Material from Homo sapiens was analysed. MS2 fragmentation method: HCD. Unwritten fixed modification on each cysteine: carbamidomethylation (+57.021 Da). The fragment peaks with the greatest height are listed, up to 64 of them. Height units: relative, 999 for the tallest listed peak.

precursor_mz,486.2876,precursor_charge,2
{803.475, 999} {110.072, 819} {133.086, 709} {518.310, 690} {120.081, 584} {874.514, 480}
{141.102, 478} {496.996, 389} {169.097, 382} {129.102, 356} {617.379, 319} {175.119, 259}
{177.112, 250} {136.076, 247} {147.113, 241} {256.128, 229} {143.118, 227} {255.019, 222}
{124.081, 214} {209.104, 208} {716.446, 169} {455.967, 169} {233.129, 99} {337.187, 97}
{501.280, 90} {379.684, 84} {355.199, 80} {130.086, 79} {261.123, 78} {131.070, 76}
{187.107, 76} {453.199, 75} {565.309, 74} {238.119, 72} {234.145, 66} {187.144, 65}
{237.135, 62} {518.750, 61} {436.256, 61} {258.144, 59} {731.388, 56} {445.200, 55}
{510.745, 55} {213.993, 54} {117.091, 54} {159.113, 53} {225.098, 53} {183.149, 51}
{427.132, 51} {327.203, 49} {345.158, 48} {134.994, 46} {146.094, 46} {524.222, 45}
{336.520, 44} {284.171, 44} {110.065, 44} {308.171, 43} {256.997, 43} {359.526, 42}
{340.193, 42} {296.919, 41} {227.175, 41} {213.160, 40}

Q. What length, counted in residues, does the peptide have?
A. Residues: 9.

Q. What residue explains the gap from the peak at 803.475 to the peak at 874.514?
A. The spacing of 71.039 matches alanine (A), whose residue mass is 71.037.

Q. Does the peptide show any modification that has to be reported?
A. The answer is no.

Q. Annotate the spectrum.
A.
  175.119 y1
  518.310 y4
  617.379 y5
  716.446 y6
  803.475 y7
  874.514 y8
  169.097 b2
  256.128 b3
  355.199 b4
  501.280 y4-17
  238.119 b3-18
  337.187 b4-18
  436.256 b5-18
  141.102 a2
  327.203 a4
  159.113 internal SV-28
  187.107 internal SV
  258.144 internal ASV
  120.081 imm F

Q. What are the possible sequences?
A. PASVVPFVR (secure)

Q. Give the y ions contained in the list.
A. y1, y4, y5, y6, y7 and y8.

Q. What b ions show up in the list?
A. b2, b3 and b4.

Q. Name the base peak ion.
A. The signal at m/z 803.475 is annotated y7: the last 7 residues (SVVPFVR), charge 1+.

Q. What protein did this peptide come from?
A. Ubiquitin carboxyl-terminal hydrolase 39 (USP39, Q53GS9), residues 63 to 71.